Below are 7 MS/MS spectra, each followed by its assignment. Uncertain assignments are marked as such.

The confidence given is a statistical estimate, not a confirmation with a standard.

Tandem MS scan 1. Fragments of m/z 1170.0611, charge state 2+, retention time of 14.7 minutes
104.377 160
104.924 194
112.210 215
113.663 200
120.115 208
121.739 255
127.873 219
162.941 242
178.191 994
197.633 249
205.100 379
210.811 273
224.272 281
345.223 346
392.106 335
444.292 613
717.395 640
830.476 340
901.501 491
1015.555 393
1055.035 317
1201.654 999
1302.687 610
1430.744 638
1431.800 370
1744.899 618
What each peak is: 1201.654 y12; 717.395 y7; 1430.744 y14; 1744.899 y18; 444.292 y4; 1302.687 y13; 901.501 y9; 1015.555 y10; 205.100 a2; 345.223 y3; 830.476 y8
Proposed peptides:
* TMMAC(+57.02)GGSIQTSVNALSADVLGR, probable
Theoretical neutral mass: 2338.1079 Da
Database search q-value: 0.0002
Stretches of unproven order: T1-C5, G6-I9, S12-V13, S17-D19, L21-R23

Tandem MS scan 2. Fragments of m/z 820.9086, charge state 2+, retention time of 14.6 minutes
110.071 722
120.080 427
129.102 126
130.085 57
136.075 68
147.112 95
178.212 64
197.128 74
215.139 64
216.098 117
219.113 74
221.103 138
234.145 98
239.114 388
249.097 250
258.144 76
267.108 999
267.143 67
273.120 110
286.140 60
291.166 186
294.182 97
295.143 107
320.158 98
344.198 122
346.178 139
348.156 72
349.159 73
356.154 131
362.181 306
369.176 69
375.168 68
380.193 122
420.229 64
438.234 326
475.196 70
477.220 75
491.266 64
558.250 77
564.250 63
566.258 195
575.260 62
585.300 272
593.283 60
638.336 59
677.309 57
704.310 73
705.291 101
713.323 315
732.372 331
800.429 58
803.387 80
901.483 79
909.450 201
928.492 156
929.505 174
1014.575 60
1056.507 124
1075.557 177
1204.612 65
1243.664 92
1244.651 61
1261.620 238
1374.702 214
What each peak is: 267.108 b2; 110.071 H immonium; 120.080 F immonium; 239.114 a2; 732.372 y6; 438.234 y4; 713.323 b6; 362.181 b3-H2O; 585.300 y5; 249.097 b2-H2O; 1261.620 y11; 1374.702 y12; 909.450 b8; 566.258 b5; 291.166 y3; 1075.557 y9; 928.492 y8; 129.102 y1-H2O; 1056.507 b9; 380.193 b3; 344.198 int FPV; 295.143 int FF; 234.145 y2; 147.112 y1; 197.128 int PV; 1204.612 y10; 420.229 y4-H2O; 491.266 int FPVF; 593.283 b10-H2O(2+); 638.336 int PVFFF; 130.085 y1-NH3
Proposed peptides:
* HEIGEFPVFFFGSK, secure
Theoretical neutral mass: 1639.8035 Da
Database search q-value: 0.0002
Stretches of unproven order: H1-E2, P7-V8

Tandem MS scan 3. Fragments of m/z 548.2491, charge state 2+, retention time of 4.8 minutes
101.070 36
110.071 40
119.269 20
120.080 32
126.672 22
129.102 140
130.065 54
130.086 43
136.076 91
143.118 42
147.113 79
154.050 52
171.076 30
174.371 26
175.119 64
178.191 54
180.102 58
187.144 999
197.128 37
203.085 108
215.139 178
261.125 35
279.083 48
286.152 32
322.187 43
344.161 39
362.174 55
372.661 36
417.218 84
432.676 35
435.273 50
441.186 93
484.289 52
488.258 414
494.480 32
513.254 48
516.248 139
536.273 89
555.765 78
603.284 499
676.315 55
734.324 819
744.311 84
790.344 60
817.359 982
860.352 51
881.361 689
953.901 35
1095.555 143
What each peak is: 187.144 a2; 817.359 y7-CH4SO; 734.324 y6; 881.361 y7; 603.284 y5; 488.258 y4; 215.139 b2; 516.248 p-CH4SO(2+); 441.186 y7(2+); 417.218 y3; 175.119 y1; 362.174 b3; 279.083 int M(+15.99)M; 344.161 b3-H2O; 197.128 b2-H2O; 101.070 Q immonium; 261.125 int LM(+15.99); 286.152 y2-NH3
Proposed peptides:
* TLM(+15.99)MDANQR, secure
Theoretical neutral mass: 1094.4849 Da
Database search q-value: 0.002
Stretches of unproven order: T1-L2, N7-Q8

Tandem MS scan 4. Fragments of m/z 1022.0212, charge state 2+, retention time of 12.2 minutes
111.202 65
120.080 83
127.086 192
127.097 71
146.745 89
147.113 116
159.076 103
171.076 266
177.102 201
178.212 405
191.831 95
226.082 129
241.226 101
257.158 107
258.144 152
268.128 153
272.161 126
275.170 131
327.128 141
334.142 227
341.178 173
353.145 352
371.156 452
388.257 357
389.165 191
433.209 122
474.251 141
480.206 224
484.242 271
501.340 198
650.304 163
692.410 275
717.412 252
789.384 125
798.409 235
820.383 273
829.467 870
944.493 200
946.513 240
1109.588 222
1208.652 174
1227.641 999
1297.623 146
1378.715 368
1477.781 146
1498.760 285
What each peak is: 371.156 b4-H2O; 1378.715 y12-CH4SO; 388.257 y3; 484.242 b5-H2O; 717.412 y6; 946.513 y8; 334.142 int VSM(+15.99); 480.206 int YTQS; 1109.588 y9; 501.340 y4; 389.165 b4; 1208.652 y10; 258.144 y2-NH3; 1477.781 y13-CH4SO; 275.170 y2; 272.161 int TGI; 433.209 int VSM(+15.99)V; 147.113 y1; 257.158 y2-H2O
Proposed peptides:
* ETTGIVSM(+15.99)VYTQSEILQK, secure
Theoretical neutral mass: 2042.0242 Da
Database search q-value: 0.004
Stretches of unproven order: E1-G4, I5-M8, T11-Q12, S13-E14

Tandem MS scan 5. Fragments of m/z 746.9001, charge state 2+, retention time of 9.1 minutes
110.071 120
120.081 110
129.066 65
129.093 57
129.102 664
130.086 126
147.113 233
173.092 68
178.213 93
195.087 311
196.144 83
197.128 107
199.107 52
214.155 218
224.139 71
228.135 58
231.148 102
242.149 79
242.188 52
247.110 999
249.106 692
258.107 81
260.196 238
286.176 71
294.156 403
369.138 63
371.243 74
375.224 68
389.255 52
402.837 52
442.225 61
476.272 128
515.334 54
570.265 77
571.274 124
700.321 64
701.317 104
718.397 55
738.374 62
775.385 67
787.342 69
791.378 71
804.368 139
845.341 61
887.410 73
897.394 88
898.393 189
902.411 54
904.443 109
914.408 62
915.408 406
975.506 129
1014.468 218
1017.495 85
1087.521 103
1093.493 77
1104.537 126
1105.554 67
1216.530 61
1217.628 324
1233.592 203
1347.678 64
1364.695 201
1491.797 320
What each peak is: 129.102 y1-H2O; 1217.628 y10; 260.196 y2; 147.113 y1; 1233.592 b10; 1364.695 y11; 975.506 y8; 476.272 y4; 130.086 y1-NH3; 1104.537 y9; 120.081 F immonium; 904.443 b7; 1087.521 y9-NH3; 371.243 b3-H2O; 887.410 b7-NH3; 375.224 y3; 1347.678 y11-NH3; 718.397 y6; 242.188 y2-H2O; 389.255 b3
Proposed peptides:
* KFLEEQEITDLK, secure
Theoretical neutral mass: 1491.7821 Da
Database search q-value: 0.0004
Stretches of unproven order: E5-Q6

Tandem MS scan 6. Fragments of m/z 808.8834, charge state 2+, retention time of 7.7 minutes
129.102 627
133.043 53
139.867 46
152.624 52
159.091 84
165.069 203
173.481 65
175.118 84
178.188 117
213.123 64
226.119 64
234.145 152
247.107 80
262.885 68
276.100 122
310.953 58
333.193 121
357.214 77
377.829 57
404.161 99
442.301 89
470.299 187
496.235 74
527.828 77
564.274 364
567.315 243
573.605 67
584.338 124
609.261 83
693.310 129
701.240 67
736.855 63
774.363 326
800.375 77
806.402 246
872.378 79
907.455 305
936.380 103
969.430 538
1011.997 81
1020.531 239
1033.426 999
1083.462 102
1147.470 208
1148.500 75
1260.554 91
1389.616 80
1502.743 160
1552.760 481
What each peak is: 1033.426 y8; 129.102 y1-H2O; 969.430 y8-CH4SO; 567.315 b5-NH3; 1147.470 y9; 470.299 b4; 584.338 b5; 333.193 y2; 936.380 y7; 1260.554 y10; 442.301 a4; 159.091 W immonium; 609.261 y4; 1389.616 y11; 872.378 y7-CH4SO; 800.375 p-NH3(2+); 357.214 b3; 496.235 b9-NH3(2+); 701.240 int PPDDM(+15.99)E
Proposed peptides:
* KVEINPPDDM(+15.99)EWK, secure
Theoretical neutral mass: 1615.7552 Da
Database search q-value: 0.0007
Stretches of unproven order: K1-V2, P7-D9, M10-E11, W12-K13

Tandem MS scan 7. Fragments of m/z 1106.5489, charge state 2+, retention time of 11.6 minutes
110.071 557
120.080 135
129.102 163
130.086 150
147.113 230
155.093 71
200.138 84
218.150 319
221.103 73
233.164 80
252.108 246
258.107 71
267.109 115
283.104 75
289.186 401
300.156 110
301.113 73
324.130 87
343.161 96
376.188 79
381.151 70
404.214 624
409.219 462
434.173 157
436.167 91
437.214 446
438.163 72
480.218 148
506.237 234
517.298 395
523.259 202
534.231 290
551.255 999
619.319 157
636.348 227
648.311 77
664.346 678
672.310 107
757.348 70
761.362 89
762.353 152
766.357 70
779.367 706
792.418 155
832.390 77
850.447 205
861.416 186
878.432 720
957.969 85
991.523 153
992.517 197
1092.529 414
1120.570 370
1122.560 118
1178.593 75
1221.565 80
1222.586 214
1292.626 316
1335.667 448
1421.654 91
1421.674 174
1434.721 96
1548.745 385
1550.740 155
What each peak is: 551.255 b5; 878.432 b8; 779.367 b7; 664.346 b6; 110.071 H immonium; 409.219 a4; 437.214 b4; 289.186 y3; 1548.745 b14; 1120.570 b10; 218.150 y2; 534.231 b5-NH3; 252.108 int HN; 147.113 y1; 636.348 a6; 850.447 a8; 523.259 a5; 861.416 b8-NH3; 129.102 y1-H2O; 991.523 b9; 762.353 b7-NH3; 130.086 y1-NH3; 480.218 int HNID; 120.080 F immonium; 267.109 int EH; 300.156 b3; 343.161 int NID; 761.362 b7-H2O; 324.130 int GEH; 200.138 y2-H2O; 283.104 int EGN-H2O; 301.113 int EGN; 258.107 int EQ; 766.357 b14-NH3(2+); 381.151 int EHN
Proposed peptides:
* LGEHNIDVLEGNEQFINAAK via the M+1 peak, uncertain
* LGEHNINVLEGNEQFIDAAK via the M+1 peak, outside chance

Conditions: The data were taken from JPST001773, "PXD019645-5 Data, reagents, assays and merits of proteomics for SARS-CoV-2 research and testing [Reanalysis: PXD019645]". The digest was prepared with trypsin. MS instrument: Orbitrap Fusion Lumos.